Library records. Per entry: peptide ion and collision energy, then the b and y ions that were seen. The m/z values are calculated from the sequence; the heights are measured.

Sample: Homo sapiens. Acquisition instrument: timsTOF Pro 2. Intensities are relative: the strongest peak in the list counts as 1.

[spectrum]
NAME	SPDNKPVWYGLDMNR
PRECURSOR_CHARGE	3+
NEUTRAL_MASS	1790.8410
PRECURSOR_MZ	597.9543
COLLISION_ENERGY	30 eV
420.202  1.00 "y3"
434.703  0.78 "y7++"
462.732  0.80 "b8++"
527.742  0.63 "y8++"
535.229  0.41 "y4"
544.264  0.72 "b9++"
572.775  0.78 "b10++"
625.803  0.81 "y10++"
639.310  0.23 "b6"
648.313  0.98 "y5"
686.830  0.69 "b12++"
689.850  0.77 "y11++"
705.335  0.41 "y6"
738.378  0.44 "b7"
746.872  0.65 "y12++"
804.385  0.58 "y13++"
852.912  0.60 "y14++"
868.398  0.40 "y7"
924.457  0.55 "b8"
1054.477  0.29 "y8"
1250.599  0.59 "y10"

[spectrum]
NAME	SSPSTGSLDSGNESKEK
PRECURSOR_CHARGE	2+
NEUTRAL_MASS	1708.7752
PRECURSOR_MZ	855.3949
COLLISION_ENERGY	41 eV
491.282  0.39 "y4"
620.325  0.32 "y5"
791.389  0.09 "y7"
832.368  1.00 "b9"
878.421  0.46 "y8"
1193.564  0.09 "y11"
1250.586  0.44 "y12"

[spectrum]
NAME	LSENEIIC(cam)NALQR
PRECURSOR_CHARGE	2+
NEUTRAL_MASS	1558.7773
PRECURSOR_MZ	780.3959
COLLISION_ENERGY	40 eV
201.123  0.06 "b2"
303.178  0.57 "y2"
330.166  0.47 "b3"
416.262  0.39 "y3"
444.209  0.63 "b4"
487.299  0.59 "y4"
573.251  0.41 "b5"
601.342  1.00 "y5"
686.336  0.46 "b6"
761.372  0.35 "y6"
799.420  0.49 "b7"
874.456  0.88 "y7"
959.450  0.29 "b8"
987.540  0.19 "y8"
1116.583  0.44 "y9"
1230.626  0.40 "y10"
1359.669  0.30 "y11"
1446.701  0.28 "y12"

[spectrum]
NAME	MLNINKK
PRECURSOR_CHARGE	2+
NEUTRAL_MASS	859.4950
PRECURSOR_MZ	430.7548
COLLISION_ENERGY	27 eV
359.175  0.21 "b3"
389.251  0.30 "y3"
472.259  0.28 "b4"
502.335  0.37 "y4"
586.302  0.20 "b5"
616.378  0.67 "y5"
729.462  1.00 "y6"